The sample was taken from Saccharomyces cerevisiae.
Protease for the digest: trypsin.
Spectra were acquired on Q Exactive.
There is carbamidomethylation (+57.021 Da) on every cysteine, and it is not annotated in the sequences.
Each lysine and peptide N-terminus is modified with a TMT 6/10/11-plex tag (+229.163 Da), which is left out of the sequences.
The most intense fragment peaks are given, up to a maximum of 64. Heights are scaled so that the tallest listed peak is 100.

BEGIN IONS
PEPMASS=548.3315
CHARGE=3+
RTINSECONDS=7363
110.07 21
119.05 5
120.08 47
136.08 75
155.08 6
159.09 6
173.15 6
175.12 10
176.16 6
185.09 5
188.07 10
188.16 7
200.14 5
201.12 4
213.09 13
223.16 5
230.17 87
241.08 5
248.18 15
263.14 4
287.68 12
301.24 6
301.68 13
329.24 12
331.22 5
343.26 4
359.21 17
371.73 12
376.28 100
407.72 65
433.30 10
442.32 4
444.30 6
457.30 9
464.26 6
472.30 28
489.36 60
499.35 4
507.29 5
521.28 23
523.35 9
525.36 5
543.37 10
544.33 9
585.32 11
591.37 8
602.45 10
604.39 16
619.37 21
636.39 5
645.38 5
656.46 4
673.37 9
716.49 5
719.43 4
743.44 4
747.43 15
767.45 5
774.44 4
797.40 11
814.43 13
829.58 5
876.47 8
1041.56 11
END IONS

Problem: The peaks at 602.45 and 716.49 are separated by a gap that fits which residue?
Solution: A residue mass of 114.04, that of asparagine (N), matches the observed gap of 114.04.

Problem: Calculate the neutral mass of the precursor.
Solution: Multiplying (m/z − 1.00728) by 3 gives a neutral mass of 1641.973 Da.

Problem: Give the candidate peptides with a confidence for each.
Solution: RSEPDLNILK [99%]

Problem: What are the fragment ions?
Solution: cleaved tag = 230.17, b3++ = 301.68, y1 = 376.28, b5++ = 407.72, b6++ = 464.26, y2 = 489.36, b7++ = 521.28, b3-NH3 = 585.32, y3 = 602.45, y4 = 716.49, b5-NH3 = 797.40, b5 = 814.43, y5 = 829.58, b7 = 1041.56